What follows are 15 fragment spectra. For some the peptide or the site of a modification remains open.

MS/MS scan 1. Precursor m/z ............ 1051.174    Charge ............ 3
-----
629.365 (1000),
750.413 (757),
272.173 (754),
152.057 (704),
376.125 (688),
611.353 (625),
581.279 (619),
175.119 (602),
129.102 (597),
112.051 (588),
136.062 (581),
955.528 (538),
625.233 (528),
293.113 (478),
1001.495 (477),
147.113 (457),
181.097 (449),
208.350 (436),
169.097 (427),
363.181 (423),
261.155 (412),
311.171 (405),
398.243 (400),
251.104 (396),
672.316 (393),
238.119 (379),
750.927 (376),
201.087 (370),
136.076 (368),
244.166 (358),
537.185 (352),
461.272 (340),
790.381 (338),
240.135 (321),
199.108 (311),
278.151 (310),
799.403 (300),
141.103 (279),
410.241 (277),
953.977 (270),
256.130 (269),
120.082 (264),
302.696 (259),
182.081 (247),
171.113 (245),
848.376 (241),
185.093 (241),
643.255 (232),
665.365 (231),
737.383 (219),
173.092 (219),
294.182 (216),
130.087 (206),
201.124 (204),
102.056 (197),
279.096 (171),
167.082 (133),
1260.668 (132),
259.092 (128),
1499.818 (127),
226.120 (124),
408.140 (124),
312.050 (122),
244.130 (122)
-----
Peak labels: none made
Candidates, best first: no reliable match

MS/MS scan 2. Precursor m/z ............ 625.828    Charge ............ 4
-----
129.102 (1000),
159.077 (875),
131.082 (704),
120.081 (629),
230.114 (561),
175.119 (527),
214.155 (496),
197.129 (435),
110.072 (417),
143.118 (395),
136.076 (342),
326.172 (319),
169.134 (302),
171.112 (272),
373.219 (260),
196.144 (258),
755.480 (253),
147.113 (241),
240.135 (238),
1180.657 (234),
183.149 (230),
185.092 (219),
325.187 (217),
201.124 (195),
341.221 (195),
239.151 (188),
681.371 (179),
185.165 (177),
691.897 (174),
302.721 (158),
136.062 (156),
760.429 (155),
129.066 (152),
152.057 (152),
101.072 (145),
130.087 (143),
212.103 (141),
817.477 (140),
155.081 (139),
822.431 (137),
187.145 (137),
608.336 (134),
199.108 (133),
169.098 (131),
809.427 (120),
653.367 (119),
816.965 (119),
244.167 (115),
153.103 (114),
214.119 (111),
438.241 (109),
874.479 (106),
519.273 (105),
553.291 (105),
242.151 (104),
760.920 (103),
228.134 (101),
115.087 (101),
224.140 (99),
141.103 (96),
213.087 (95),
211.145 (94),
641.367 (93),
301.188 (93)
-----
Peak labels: none made
Candidates, best first: unknown

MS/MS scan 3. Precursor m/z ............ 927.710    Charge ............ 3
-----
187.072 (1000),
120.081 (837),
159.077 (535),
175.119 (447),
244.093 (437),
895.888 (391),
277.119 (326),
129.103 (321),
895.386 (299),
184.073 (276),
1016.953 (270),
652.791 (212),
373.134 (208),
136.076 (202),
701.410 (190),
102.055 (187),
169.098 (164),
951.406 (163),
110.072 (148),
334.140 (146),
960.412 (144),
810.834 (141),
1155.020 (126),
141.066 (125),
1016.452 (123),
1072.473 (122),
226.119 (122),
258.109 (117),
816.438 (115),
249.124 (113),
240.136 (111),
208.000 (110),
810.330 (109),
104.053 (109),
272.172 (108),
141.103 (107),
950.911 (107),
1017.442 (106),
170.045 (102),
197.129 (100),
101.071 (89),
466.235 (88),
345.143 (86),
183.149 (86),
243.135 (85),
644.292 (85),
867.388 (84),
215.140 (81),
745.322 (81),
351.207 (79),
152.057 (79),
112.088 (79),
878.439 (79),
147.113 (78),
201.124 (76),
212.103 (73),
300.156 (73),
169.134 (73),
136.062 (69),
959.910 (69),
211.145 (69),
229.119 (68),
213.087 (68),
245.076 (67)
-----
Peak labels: none made
Candidates, best first: not identified

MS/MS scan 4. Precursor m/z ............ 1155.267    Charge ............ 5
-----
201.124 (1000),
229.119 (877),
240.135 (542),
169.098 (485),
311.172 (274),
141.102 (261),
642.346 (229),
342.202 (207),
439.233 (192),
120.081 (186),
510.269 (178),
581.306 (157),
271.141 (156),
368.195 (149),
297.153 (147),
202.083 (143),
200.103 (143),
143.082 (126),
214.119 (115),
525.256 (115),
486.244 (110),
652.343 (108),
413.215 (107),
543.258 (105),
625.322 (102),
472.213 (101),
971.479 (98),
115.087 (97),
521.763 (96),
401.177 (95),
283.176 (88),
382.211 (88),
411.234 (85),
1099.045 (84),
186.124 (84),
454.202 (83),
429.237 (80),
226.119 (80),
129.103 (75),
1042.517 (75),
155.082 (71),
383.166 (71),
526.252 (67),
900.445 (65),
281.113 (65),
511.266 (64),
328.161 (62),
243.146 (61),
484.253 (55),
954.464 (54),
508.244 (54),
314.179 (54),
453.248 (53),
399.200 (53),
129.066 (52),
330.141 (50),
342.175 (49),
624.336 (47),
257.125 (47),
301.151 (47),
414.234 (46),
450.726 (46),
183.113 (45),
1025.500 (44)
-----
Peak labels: none made
Candidates, best first: no peptide assigned

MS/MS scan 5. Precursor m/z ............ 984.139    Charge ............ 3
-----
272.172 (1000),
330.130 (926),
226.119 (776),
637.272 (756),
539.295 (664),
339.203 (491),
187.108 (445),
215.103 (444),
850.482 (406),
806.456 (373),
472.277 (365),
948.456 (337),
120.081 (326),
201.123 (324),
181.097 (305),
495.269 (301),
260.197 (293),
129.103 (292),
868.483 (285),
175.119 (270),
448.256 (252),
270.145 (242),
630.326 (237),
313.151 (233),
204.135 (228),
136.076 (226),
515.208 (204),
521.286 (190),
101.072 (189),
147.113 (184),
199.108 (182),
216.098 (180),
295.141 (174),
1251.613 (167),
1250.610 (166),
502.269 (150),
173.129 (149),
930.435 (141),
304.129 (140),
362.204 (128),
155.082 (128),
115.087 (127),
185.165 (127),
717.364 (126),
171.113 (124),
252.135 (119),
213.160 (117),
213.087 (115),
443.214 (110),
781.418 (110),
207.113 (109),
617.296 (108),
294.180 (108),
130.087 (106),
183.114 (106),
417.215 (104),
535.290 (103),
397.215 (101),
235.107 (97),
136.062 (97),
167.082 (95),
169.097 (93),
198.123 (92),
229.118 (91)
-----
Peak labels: none made
Candidates, best first: no reliable match

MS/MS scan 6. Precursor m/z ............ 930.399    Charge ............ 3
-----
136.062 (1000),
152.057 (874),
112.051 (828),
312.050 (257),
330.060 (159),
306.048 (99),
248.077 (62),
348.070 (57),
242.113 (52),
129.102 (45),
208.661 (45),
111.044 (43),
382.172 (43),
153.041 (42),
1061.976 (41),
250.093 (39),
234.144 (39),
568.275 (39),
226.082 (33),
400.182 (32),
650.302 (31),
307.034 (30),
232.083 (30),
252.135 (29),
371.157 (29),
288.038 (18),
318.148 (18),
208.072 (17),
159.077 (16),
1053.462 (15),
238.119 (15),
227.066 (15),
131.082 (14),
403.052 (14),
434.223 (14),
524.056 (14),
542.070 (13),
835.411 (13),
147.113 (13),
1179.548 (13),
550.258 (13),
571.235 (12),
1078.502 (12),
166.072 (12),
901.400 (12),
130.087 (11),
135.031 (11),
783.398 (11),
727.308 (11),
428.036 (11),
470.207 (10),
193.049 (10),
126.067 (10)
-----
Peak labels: none made
Candidates, best first: unknown

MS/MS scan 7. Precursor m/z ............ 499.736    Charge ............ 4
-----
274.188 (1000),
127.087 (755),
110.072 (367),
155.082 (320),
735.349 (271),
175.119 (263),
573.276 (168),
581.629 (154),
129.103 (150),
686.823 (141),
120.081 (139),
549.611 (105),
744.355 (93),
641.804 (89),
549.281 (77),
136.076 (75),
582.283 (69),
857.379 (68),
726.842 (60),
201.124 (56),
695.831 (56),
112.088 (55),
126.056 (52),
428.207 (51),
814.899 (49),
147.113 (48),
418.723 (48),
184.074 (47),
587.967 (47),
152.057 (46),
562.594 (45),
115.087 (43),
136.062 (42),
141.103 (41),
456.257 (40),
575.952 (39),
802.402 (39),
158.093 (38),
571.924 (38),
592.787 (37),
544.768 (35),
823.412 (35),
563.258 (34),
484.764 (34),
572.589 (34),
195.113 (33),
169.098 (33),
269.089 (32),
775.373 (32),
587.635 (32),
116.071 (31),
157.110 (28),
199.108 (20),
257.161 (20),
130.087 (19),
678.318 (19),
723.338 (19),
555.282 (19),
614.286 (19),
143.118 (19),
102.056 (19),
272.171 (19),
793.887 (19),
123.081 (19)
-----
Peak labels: none made
Candidates, best first: not identified

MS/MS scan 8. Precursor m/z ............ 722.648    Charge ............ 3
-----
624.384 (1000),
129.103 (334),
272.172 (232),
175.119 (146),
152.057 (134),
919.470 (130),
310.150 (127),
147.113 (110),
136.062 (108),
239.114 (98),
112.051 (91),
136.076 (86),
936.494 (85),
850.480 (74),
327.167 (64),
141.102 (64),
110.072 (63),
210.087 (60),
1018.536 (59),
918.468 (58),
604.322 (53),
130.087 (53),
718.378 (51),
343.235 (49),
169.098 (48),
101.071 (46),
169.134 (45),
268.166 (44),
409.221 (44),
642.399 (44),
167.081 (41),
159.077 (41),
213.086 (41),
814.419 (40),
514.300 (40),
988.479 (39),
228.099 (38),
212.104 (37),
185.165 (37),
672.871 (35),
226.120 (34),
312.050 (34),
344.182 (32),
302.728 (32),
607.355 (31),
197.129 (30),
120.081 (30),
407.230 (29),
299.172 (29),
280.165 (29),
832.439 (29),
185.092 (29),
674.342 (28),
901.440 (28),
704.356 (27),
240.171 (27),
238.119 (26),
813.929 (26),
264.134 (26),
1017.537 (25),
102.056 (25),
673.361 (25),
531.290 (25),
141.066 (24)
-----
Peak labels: none made
Candidates, best first: no confident match

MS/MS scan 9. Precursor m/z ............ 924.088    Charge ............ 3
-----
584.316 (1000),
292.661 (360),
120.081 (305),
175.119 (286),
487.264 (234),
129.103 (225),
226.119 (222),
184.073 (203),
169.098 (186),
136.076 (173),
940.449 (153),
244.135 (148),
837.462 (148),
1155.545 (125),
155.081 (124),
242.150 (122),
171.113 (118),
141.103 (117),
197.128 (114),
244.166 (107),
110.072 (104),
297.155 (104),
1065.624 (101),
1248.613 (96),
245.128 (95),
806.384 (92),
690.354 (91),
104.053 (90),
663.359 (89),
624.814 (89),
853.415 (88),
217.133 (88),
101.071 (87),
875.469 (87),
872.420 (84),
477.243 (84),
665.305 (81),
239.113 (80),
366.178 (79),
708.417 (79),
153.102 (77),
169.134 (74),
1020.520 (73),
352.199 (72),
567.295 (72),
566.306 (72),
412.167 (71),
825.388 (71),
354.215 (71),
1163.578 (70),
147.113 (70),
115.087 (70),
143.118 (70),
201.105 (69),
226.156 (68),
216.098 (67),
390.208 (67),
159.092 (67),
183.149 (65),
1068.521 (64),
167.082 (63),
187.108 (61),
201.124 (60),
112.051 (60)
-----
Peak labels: none made
Candidates, best first: none found

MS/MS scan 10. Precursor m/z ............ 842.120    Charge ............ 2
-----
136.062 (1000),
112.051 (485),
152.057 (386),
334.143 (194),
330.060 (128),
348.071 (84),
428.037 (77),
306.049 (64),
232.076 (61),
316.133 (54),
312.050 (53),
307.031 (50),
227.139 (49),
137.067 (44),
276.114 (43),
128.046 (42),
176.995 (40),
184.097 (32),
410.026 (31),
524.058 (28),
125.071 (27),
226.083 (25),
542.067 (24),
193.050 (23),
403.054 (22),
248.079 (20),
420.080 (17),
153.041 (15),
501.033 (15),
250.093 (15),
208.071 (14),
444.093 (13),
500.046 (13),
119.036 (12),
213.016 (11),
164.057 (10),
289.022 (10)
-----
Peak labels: none made
Candidates, best first: not identified

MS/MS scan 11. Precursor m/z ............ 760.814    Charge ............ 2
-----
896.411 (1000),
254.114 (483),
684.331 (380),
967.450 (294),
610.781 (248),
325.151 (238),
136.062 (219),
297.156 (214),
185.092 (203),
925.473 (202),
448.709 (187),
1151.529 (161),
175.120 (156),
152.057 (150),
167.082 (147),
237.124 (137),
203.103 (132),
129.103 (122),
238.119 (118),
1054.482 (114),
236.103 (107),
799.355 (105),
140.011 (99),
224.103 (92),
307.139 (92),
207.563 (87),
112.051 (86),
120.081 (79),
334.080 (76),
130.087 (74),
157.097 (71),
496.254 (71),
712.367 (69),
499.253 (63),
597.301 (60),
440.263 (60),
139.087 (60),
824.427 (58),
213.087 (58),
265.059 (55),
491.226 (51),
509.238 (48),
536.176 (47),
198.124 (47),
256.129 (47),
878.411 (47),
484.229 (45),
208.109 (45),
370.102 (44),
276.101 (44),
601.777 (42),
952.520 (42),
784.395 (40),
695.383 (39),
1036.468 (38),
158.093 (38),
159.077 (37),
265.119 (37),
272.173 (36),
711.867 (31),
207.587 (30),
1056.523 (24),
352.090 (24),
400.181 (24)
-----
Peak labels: none made
Candidates, best first: no peptide assigned

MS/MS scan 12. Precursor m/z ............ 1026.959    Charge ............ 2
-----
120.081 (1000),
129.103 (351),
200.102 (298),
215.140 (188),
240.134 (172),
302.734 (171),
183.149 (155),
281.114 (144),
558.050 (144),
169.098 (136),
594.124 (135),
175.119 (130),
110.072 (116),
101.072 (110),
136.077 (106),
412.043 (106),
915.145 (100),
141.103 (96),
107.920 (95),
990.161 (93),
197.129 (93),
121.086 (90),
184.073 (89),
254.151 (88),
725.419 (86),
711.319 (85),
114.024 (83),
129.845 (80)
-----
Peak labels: none made
Candidates, best first: no confident match

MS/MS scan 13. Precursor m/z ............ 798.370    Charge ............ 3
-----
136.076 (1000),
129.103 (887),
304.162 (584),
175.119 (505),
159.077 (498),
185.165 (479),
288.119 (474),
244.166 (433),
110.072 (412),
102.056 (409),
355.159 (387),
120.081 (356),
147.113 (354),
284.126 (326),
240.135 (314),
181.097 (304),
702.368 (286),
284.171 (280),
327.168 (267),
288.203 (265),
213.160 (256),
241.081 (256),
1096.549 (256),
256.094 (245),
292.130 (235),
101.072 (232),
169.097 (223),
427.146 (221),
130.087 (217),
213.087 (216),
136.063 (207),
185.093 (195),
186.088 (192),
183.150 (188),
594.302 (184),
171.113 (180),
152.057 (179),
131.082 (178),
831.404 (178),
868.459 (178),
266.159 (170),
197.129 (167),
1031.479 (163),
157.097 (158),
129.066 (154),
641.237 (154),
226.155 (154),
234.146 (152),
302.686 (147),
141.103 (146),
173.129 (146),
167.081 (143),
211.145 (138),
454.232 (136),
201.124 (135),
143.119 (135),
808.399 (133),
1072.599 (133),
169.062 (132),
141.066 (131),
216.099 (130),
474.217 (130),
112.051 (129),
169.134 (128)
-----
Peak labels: none made
Candidates, best first: no peptide assigned

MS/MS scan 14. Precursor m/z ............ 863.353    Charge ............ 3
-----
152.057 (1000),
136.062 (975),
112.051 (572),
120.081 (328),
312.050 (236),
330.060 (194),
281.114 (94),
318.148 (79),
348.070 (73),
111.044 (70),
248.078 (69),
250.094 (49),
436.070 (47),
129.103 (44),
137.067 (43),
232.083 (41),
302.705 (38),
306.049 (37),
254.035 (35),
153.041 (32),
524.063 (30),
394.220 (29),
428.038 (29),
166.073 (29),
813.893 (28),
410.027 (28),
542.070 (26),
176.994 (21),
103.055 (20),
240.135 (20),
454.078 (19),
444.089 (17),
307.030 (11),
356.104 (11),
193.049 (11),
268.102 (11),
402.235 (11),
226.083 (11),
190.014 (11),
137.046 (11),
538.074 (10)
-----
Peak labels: none made
Candidates, best first: no reliable match

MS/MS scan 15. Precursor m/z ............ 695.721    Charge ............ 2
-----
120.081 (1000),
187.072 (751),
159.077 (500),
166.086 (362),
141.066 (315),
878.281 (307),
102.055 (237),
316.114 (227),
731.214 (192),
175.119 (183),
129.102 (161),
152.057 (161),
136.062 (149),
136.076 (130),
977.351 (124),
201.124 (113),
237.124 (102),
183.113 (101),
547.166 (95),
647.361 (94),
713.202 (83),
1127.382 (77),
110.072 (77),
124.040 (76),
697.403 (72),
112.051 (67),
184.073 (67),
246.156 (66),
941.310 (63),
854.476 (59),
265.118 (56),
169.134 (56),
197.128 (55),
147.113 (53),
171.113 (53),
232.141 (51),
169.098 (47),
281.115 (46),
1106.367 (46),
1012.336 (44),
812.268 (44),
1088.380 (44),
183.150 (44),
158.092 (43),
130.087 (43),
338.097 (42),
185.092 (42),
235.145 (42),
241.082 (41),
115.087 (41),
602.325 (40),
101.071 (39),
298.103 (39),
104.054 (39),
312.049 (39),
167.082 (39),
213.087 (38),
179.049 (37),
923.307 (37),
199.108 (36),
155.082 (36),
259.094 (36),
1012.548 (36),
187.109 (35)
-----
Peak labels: none made
Candidates, best first: not identified

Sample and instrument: Species of origin: Neurospora crassa. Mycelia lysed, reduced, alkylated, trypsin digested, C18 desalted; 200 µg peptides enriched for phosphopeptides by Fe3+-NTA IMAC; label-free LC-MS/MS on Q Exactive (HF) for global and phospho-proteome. enzyme=trypsin.